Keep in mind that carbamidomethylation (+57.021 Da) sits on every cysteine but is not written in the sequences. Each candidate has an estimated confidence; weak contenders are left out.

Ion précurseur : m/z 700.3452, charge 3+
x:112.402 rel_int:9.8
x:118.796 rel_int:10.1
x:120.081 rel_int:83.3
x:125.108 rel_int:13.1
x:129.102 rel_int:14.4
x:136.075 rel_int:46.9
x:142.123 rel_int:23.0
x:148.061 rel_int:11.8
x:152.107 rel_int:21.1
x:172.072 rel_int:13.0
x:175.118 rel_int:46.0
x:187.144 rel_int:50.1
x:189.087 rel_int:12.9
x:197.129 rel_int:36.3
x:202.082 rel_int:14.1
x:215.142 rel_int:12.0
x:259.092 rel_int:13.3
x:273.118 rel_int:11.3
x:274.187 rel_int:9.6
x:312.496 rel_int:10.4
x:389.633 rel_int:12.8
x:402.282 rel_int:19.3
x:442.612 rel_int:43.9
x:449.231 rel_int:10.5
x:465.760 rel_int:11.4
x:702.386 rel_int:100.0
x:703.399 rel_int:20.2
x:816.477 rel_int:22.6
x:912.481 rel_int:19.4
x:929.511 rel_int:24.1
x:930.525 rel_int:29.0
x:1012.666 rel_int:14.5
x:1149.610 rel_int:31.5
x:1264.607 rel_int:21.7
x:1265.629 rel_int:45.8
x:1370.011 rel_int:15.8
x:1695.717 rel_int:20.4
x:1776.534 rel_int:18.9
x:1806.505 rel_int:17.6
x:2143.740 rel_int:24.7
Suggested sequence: LTSNGNTFDGYNLGQDKVR
Reliability: highly likely
Modifications: none
Molecular formula: C89H139N27O32
Explained intensity: 56%
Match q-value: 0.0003
From protein: Uncharacterized protein (HMPREF9195_00888, A0AA87NR89)
Protein positions: 222-240
Stretches of unproven order: L1-T2, S3-F8, G10-Y11, N12-L13, G14-D16
Assignments: 175.118 y1, 274.187 y2, 402.282 y3, 702.386 y6, 929.511 y8, 1149.610 y10, 1264.607 y11, 215.142 b2, 912.481 y8-NH3, 197.129 b2-H2O, 187.144 a2, 172.072 NG internal, 189.087 TS internal, 202.082 SN internal, 273.118 GNT internal, 120.081 imm. F, 136.075 imm. Y

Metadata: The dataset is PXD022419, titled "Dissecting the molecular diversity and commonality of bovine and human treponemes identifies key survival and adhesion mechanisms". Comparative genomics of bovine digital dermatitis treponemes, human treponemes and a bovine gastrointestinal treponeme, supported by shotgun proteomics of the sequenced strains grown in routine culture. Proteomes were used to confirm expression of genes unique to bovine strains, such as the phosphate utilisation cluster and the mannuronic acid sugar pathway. The sample: material: cell pellet. Proteins were cut into peptides with trypsin. Tandem mass spectra were obtained on Q Exactive.